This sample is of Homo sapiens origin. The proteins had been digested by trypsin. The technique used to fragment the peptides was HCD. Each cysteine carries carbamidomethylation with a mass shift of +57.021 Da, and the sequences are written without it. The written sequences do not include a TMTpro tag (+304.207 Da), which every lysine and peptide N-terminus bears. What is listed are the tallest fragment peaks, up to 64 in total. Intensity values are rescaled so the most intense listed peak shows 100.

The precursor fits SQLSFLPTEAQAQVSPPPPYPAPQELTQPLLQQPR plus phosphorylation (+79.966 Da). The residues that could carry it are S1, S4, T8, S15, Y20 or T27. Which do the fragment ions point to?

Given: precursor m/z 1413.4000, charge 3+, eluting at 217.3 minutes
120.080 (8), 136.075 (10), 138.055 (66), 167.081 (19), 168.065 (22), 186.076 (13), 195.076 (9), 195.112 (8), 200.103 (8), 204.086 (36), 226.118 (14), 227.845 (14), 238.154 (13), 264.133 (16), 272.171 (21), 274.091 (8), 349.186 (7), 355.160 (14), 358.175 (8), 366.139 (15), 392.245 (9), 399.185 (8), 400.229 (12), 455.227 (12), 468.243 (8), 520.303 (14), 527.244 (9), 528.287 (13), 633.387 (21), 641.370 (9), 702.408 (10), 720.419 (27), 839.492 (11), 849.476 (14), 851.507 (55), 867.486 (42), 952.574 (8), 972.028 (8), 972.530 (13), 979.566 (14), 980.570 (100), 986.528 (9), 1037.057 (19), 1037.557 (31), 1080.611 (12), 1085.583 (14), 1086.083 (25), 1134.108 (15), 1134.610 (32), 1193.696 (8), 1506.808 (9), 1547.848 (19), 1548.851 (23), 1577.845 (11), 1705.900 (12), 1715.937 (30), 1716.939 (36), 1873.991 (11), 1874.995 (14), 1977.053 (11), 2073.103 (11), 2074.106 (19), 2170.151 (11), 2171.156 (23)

The ion evidence from y18++ at 1037.057, y19++ at 1085.583 and y20++ at 1134.108 matches a modified S15 and not a modification on Y20. Checked against b11+ at 1506.808, b12+ at 1577.845 and b13+ at 1705.900: S15 fits, no fit for T8. b4+ at 720.419, b5+ at 867.486 and b6+ at 980.570 can be explained by S15 but not by S4. The peptide is SQLSFLPTEAQAQVS(ph)PPPPYPAPQELTQPLLQQPR, with the modification on S15.

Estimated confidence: 99%
Peak annotations: 272.171 -> y2+ | 400.229 -> y3+ | 528.287 -> y4+ | 641.370 -> y5+ | 851.507 -> y7+ | 979.566 -> y8+ | 1080.611 -> y9+ | 1193.696 -> y10+ | 1547.848 -> y13+ | 1715.937 -> y15+ | 2073.103 -> y18+ | 1037.057 -> y18++ | 2170.151 -> y19+ | 1085.583 -> y19++ | 1134.108 -> y20++ | 392.245 -> b1+ | 520.303 -> b2+ | 633.387 -> b3+ | 720.419 -> b4+ | 867.486 -> b5+ | 980.570 -> b6+ | 1506.808 -> b11+ | 1577.845 -> b12+ | 1705.900 -> b13+ | 1874.995 -> y34-H3PO4++ | 702.408 -> b4-H2O+ | 849.476 -> b5-H2O+ | 1873.991 -> b15-H3PO4+ | 839.492 -> a5+ | 952.574 -> a6+ | 195.112 -> int PP | 200.103 -> int AQ | 226.118 -> int PQ | 355.160 -> int PQE | 358.175 -> int PPY | 399.185 -> int PTEA | 455.227 -> int PPPY | 468.243 -> int PQEL | 527.244 -> int PTEAQ | 120.080 -> F immonium | 136.075 -> Y immonium | 1037.557 -> y18++ isotope | 1086.083 -> y19++ isotope | 1134.610 -> y20++ isotope | 1548.851 -> y13+ isotope | 1716.939 -> y15+ isotope | 2074.106 -> y18+ isotope | 2171.156 -> y19+ isotope